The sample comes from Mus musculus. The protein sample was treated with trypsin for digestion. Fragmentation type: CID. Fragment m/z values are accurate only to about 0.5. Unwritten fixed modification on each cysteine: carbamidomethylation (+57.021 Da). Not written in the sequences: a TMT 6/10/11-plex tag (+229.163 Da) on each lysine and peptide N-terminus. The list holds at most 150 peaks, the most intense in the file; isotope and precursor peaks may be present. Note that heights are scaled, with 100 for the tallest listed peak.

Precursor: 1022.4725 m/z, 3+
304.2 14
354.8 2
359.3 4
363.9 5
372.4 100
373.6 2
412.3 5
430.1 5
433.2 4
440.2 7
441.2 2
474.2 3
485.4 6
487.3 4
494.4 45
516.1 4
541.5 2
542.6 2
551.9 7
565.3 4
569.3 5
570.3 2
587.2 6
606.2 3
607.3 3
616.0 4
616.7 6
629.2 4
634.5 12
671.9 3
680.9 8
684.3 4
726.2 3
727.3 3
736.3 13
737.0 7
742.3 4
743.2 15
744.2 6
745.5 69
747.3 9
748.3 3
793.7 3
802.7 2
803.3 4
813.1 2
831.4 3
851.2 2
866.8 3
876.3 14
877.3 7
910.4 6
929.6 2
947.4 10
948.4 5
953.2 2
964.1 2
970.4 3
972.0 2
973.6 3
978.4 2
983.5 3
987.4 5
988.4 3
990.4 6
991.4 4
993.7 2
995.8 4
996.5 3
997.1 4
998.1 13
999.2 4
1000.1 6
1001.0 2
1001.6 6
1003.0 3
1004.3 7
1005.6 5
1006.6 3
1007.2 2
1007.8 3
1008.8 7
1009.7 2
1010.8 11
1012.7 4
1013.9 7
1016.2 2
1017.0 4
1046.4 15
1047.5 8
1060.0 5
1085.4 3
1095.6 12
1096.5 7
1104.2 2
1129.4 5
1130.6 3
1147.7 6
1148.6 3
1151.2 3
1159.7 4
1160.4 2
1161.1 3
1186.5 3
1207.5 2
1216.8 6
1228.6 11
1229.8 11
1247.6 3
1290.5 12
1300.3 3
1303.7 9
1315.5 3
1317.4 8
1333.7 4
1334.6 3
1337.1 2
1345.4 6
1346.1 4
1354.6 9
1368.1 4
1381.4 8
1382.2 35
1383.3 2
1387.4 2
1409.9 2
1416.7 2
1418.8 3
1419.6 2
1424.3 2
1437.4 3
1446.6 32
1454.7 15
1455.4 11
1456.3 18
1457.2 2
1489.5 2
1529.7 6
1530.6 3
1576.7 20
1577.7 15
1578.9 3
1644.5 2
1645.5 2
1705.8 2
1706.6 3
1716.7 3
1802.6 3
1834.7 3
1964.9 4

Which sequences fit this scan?
EQFIEAVTVSAGDEEEDEDGPREER [99%]

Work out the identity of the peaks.
  304.2 y2
  433.2 y3
  743.2 y6
  372.4 y6^2
  987.4 y8
  494.4 y8^2
  680.9 y11^2
  1489.5 y12
  745.5 y12^2
  802.7 y13^2
  831.4 y14^2
  866.8 y15^2
  910.4 y16^2
  1010.8 y18^2
  1060.0 y19^2
  1290.5 y23^2
  1354.6 y24^2
  487.3 b2
  747.3 b4
  876.3 b5
  947.4 b6
  1046.4 b7
  1333.7 b10
  1576.7 b13
  1705.8 b14
  1446.6 b24^2
  726.2 y6-NH3
  1085.4 y9-NH3
  736.3 y12-H2O^2
  1228.6 b9-H2O
  606.2 a3
  634.5 y17-H2O^3 or y17-NH3^3
  1095.6 y20^2 or b18-H2O^2
  744.2 y6 isotope
  748.3 b4 isotope
  877.3 b5 isotope
  948.4 b6 isotope
  988.4 y8 isotope
  1047.5 b7 isotope
  1334.6 b10 isotope
  1577.7 b13 isotope
  1706.6 b14 isotope

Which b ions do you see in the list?
b2, b4, b5, b6, b7, b10, b13, b14 and b24.

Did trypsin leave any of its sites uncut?
1, on the C-terminal side of R22.